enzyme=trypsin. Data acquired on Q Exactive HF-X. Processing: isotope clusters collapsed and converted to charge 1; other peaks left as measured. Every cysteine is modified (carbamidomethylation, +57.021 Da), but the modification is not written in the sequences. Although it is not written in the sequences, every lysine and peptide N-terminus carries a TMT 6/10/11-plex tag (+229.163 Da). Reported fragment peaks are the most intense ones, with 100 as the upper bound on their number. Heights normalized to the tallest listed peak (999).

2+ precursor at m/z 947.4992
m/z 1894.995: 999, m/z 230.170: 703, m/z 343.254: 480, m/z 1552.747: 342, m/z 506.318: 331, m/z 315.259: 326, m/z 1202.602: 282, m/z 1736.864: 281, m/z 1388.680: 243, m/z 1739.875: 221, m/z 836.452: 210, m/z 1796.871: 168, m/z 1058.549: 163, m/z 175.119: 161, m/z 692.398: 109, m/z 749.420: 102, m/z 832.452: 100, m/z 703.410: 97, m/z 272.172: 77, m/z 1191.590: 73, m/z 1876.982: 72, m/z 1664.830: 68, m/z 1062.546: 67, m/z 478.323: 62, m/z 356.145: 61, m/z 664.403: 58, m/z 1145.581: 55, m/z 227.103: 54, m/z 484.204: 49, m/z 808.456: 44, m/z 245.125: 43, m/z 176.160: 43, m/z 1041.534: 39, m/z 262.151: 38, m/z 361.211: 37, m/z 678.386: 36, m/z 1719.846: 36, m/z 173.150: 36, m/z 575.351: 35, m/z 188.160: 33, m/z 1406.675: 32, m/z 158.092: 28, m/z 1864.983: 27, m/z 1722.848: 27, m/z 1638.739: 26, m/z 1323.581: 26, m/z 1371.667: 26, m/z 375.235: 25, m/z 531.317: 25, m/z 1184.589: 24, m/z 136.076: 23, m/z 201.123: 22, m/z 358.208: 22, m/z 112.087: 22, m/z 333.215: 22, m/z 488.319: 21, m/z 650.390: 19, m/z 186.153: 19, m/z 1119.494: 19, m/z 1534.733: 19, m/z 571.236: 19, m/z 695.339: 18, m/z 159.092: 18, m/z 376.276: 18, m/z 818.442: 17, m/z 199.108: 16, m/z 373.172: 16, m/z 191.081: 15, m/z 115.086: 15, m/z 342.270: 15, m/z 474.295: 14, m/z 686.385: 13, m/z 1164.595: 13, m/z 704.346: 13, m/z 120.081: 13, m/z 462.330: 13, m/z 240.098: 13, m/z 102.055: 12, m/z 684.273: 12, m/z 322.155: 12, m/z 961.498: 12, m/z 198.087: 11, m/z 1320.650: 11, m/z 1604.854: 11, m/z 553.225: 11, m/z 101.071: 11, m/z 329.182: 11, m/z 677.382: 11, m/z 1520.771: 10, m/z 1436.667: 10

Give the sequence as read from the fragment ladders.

Precursor record: m/z 947.4992 | charge 2+ | neutral mass 1892.984 Da.

From a start of water plus a proton (19.018), the y ions read from the C-terminal end:
y1 175.119: +156.101 = R
y2 262.151: +87.032 = S
y3 375.235: +113.084 = L/I
y4 488.319: +113.084 = L/I
y5 575.351: +87.032 = S
y6 703.410: +128.059 = Q
y7 832.452: +129.042 = E
y8 961.498: +129.046 = E
y9 1058.549: +97.051 = P
y10 1145.581: +87.032 = S
y11 1202.602: +57.021 = G
y12 1388.680: +186.078 = W
Last y ion to whole peptide (MH+): 505.31 = maybe L/I + Y, after taking off the terminal +229.16; order not shown

b series from the N-terminal end, starting value H+ (1.007):
b1 343.254: +342.247 = L/I with the terminal +229.16
b2 506.318: +163.064 = Y
b3 692.398: +186.080 = W
b4 749.420: +57.022 = G
b5 836.452: +87.032 = S
b7 1062.546: +226.094 = maybe E + P; order not shown
b8 1191.590: +129.044 = E
b10 1406.675: +215.085 = maybe N + T, or Q + S; order not shown

The peptide matched here is IYWGSPEEQSLLSR; its mass is calculated as 1892.984 Da. The mass differences alone cannot distinguish L from I.

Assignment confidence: 99%
Peak identities: Imm-Q (101.071); Imm-E (102.055); Imm-R-NH3 (112.087); Imm-Y (136.076); y1-NH3 (158.092); Imm-W (159.092); y1 (175.119); int(PE-CO) (199.108); int(SL) (201.123); int(PE) (227.103); intact tag (230.170); y2-NH3 (245.125); y2 (262.151); a1 (315.259); int(QSL) (329.182); b1 (343.254); int(PEE) (356.145); y3-NH3 (358.208); y3 (375.235); a2 (478.323); int(PEEQ) (484.204); y4 (488.319); b2 (506.318); int(PEEQS) (571.236); y5 (575.351); a3 (664.403); y6-NH3 (686.385); b3 (692.398); y6 (703.410); b4 (749.420); a5 (808.456); b5-H2O (818.442); y7 (832.452); b5 (836.452); y8 (961.498); y9 (1058.549); b7 (1062.546); y10 (1145.581); y11-H2O (1184.589); b8 (1191.590); y11 (1202.602); y12 (1388.680); b10 (1406.675)